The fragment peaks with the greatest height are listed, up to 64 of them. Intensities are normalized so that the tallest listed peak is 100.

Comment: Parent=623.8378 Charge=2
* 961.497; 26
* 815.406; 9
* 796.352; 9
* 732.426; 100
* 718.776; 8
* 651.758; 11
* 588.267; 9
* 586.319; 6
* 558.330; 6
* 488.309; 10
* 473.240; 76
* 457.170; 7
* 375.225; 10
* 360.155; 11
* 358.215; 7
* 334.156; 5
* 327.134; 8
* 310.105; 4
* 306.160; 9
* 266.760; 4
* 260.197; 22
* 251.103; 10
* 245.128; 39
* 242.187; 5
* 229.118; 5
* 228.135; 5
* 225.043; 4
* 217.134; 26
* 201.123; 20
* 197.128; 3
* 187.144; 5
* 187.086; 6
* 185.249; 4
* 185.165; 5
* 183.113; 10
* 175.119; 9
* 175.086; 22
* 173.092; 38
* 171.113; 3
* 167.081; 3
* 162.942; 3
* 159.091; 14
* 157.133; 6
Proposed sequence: TAINDPFIDLK
How sure: confident, 99%
Elemental formula: C57H91N13O18
Monoisotopic mass: 1245.6605 Da
Bonds covered: 6 of 10
Neutral mass: 1245.661 Da
Order taken from the database: T1-A2, N4-D5, P6-F7, L10-K11
Fragment assignments: 173.09: b2, 242.19: y2-H2O, 260.20: y2, 358.22: PFI internal, 360.16: DPF internal, 375.23: y3, 473.24: DPFI internal, 488.31: y4, 586.32: PFIDL internal, 732.43: y6, 961.50: y8

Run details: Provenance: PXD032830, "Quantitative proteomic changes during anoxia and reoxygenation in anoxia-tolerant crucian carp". Conditions of this sample: organism: Carassius carassius. Peptides were produced with trypsin as the protease. What were the spectra measured on? Q Exactive.